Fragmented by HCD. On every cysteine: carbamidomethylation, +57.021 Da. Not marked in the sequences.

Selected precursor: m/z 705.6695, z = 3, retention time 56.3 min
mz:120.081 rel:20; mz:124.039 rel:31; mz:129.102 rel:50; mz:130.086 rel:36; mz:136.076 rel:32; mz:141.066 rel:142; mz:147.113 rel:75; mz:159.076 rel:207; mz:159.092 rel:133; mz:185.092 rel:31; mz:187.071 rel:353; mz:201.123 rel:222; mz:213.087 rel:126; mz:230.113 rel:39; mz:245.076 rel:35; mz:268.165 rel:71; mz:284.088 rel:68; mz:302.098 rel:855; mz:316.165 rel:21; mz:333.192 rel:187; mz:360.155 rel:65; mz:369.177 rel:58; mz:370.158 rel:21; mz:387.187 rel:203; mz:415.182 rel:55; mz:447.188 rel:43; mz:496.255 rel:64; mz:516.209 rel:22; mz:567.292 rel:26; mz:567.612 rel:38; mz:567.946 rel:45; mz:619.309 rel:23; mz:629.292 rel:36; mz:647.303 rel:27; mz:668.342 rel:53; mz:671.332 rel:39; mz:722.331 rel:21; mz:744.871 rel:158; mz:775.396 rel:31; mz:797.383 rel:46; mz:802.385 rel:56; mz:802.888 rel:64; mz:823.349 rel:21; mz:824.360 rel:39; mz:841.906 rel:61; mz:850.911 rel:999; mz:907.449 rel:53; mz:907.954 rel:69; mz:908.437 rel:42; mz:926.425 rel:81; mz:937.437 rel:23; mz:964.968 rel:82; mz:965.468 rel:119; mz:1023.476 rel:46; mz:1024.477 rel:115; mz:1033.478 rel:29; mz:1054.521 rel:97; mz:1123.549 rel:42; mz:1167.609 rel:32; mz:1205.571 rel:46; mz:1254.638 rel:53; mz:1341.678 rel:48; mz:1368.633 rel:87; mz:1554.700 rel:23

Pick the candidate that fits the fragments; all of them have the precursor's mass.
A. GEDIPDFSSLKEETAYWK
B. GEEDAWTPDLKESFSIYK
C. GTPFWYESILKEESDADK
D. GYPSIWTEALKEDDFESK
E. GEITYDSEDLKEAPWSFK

A - GEDIPDFSSLKEETAYWK.

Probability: 99%
Ions assigned:
* 147.113 = y1
* 333.192 = y2
* 496.255 = y3
* 567.292 = y4
* 668.342 = y5
* 797.383 = y6
* 926.425 = y7
* 1054.521 = y8
* 1167.609 = y9
* 1254.638 = y10
* 1341.678 = y11
* 671.332 = y11 2+
* 744.871 = y12 2+
* 802.385 = y13 2+
* 850.911 = y14 2+
* 907.449 = y15 2+
* 964.968 = y16 2+
* 187.071 = b2
* 302.098 = b3
* 415.182 = b4
* 129.102 = y1-H2O
* 130.086 = y1-NH3
* 316.165 = y2-NH3
* 619.309 = y10-NH3 2+
* 841.906 = y14-H2O 2+
* 284.088 = b3-H2O
* 159.076 = a2
* 387.187 = a4
* 185.092 = int PD-CO
* 201.123 = int SL
* 213.087 = int PD
* 245.076 = int ED
* 360.155 = int PDF
* 447.188 = int PDFS
* 647.303 = int PDFSSL
* 120.081 = imm(F)
* 136.076 = imm(Y)
* 159.092 = imm(W)
* 802.888 = y13 2+ M+1
* 907.954 = y15 2+ M+1
* 965.468 = y16 2+ M+1